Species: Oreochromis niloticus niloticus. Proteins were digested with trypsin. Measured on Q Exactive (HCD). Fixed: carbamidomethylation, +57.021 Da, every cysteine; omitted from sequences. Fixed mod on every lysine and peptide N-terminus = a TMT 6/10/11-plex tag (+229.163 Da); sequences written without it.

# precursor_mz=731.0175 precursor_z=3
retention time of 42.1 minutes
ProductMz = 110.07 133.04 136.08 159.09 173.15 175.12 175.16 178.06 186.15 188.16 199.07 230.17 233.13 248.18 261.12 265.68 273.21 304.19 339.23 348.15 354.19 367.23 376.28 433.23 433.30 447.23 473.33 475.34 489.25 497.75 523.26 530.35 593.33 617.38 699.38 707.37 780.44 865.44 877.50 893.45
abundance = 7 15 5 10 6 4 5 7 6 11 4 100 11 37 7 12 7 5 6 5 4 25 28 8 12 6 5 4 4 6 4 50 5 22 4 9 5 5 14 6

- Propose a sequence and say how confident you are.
  HPQ[Deamidated]GGWTCCPYSPGK
Posterior probability: 0.95

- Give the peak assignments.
  tag ion: 230.17
y3: 530.35
y1: 376.28
b1: 367.23
y4: 617.38
immonium C(cam): 133.04
y6: 877.50
y2: 433.30
y3++: 265.68
int PY-CO: 233.13
immonium W: 159.09
b5: 707.37
int PY: 261.12
immonium H: 110.07
b7++: 497.75
b6++: 447.23
a1: 339.23
b6: 893.45
int PYS: 348.15
y5: 780.44
immonium Y: 136.08
b3: 593.33
b5++: 354.19

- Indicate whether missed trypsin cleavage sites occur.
  Count: 0.